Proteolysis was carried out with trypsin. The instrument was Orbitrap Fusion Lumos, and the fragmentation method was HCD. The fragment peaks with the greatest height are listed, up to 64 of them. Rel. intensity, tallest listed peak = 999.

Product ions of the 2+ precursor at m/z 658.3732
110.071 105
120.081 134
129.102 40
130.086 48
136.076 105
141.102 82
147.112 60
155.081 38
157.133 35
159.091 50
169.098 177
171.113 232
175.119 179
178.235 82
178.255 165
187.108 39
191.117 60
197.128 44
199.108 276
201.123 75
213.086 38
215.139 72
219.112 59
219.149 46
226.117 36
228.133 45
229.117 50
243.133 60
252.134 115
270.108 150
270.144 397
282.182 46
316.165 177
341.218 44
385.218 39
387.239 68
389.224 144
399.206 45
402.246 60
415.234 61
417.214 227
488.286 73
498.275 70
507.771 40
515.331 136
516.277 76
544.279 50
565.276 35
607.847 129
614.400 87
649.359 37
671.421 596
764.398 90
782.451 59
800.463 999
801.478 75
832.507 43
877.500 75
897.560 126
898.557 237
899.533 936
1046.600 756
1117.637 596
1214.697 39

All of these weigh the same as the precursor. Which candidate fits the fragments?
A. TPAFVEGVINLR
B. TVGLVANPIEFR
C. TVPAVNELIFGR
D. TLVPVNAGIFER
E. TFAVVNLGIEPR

A
Matched b and y ions: 15 for A, 4 for B, 4 for C, 4 for D and 3 for E.

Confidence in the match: near certain
What each peak is: imm F = 120.081 | int(PA-CO) = 141.102 | int(PA) = 169.098 | a2 = 171.113 | y1 = 175.119 | int(AF-CO) = 191.117 | b2 = 199.108 | int(VE-CO) = 201.123 | int(AF) = 219.112 | int(IN) = 228.133 | int(VE) = 229.117 | b3-H2O = 252.134 | b3 = 270.144 | int(PAF) = 316.165 | int(INL) = 341.218 | y3-NH3 = 385.218 | b4-H2O = 399.206 | y3 = 402.246 | int(PAFV) = 415.234 | b4 = 417.214 | a5 = 488.286 | b5-H2O = 498.275 | y4 = 515.331 | b5 = 516.277 | int(PAFVE) = 544.279 | y11(2+) = 607.847 | y5 = 614.400 | y6 = 671.421 | y7-H2O = 782.451 | y7 = 800.463 | y8 = 899.533 | y9 = 1046.600 | y10 = 1117.637 | y11 = 1214.697